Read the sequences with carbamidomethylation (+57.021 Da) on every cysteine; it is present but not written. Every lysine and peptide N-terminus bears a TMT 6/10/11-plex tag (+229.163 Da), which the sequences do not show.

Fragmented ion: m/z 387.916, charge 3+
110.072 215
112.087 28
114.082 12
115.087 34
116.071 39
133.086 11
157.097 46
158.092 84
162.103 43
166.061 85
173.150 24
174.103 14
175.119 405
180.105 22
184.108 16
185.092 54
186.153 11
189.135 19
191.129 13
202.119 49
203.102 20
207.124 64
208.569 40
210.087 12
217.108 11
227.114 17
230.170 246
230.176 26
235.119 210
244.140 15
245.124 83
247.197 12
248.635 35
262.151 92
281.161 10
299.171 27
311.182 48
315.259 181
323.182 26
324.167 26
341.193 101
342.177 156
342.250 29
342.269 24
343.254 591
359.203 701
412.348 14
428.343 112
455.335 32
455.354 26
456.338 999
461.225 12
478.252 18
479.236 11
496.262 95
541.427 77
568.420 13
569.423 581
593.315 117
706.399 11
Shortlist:
* LLLPHPSR (0.99)
PTMs: only the fixed ones
Calculated monoisotopic mass: 1160.7233 Da
Explained intensity: 87%
Backbone bonds with an ion: 7 of 7
Species: Homo sapiens
Neutral mass: 1160.726 Da
Order not fixed by the main ion series: none
Ions assigned:
110.072 215 imm H
112.087 28 imm R-NH3
114.082 12 ?
115.087 34 ?
116.071 39 ?
133.086 11 ?
157.097 46 int. PS-CO
158.092 84 y1-NH3
162.103 43 ?
166.061 85 ?
173.150 24 ?
174.103 14 ?
175.119 405 y1
180.105 22 y3^2+
184.108 16 ?
185.092 54 int. PS
186.153 11 ?
189.135 19 ?
191.129 13 ?
202.119 49 ?
203.102 20 ?
207.124 64 int. PH-CO
208.569 40 ?
210.087 12 ?
217.108 11 ?
227.114 17 ?
230.170 246 intact tag
230.176 26 ?
235.119 210 int. PH
244.140 15 y2-H2O
245.124 83 y2-NH3
247.197 12 ?
248.635 35 y4^2+
262.151 92 y2
281.161 10 ?
299.171 27 ?
311.182 48 ?
315.259 181 a1
323.182 26 ?
324.167 26 ?
341.193 101 y3-H2O
342.177 156 y3-NH3
342.250 29 ?
342.269 24 ?
343.254 591 b1
359.203 701 y3
412.348 14 ?
428.343 112 a2
455.335 32 ?
455.354 26 ?
456.338 999 b2
461.225 12 ?
478.252 18 y4-H2O
479.236 11 y4-NH3
496.262 95 y4
541.427 77 a3
568.420 13 ?
569.423 581 b3
593.315 117 y5
706.399 11 y6

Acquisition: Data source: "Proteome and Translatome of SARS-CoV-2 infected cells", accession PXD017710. Species: Homo sapiens. Sample conditions: run type: fraction series; material: cells; fraction: 8. Peptides were generated by digestion with trypsin. MS instrument: Q Exactive HF | fragmentation: HCD.